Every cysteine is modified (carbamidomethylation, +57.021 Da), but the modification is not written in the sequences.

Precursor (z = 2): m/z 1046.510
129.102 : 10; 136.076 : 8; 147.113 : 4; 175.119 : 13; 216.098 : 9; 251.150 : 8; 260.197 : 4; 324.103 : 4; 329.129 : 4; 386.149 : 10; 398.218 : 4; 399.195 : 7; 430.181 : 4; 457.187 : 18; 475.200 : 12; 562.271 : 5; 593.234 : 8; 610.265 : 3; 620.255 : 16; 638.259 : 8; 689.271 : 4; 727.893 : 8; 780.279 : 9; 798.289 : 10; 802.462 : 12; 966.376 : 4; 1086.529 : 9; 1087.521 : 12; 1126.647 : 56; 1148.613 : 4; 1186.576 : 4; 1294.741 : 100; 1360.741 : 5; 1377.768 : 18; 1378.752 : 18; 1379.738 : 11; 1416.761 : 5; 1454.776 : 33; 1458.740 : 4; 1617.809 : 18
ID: TGGMGAYCPAPQVSNDLLLK (0.90)
Modified residues: only the fixed ones; Molecular formula: C90H146N24O29S2; Calculated mass: 2091.0129 Da; Matched intensity: 72%; Cleavages seen: 8 of 19; Source protein: Trifunctional purine biosynthetic protein adenosine-3 (GART, P22102); Residues: 230-249; Measured neutral mass: 2091.005 Da; Order taken from the database: T1-G3, M4-A6, P9-A10, P11-V13, S14-L18
Ions assigned:
129.102 : 10 (y1-H2O); 136.076 : 8 (immonium Y); 147.113 : 4 (y1); 175.119 : 13 (unknown); 216.098 : 9 (b3); 251.150 : 8 (unknown); 260.197 : 4 (y2); 324.103 : 4 (internal-YC); 329.129 : 4 (b4-H2O); 386.149 : 10 (b5-H2O); 398.218 : 4 (unknown); 399.195 : 7 (unknown); 430.181 : 4 (unknown); 457.187 : 18 (b6-H2O); 475.200 : 12 (b6); 562.271 : 5 (unknown); 593.234 : 8 (unknown); 610.265 : 3 (a7); 620.255 : 16 (b7-H2O); 638.259 : 8 (b7); 689.271 : 4 (unknown); 727.893 : 8 (y13++); 780.279 : 9 (b8-H2O); 798.289 : 10 (b8); 802.462 : 12 (y7); 966.376 : 4 (b10); 1086.529 : 9 (unknown); 1087.521 : 12 (unknown); 1126.647 : 56 (y10); 1148.613 : 4 (unknown); 1186.576 : 4 (unknown); 1294.741 : 100 (y12); 1360.741 : 5 (unknown); 1377.768 : 18 (unknown); 1378.752 : 18 (unknown); 1379.738 : 11 (unknown); 1416.761 : 5 (unknown); 1454.776 : 33 (y13); 1458.740 : 4 (unknown); 1617.809 : 18 (y14)

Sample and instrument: The analysed material came from Homo sapiens. Sample details: material: cell line. The spectra were recorded with HCD fragmentation.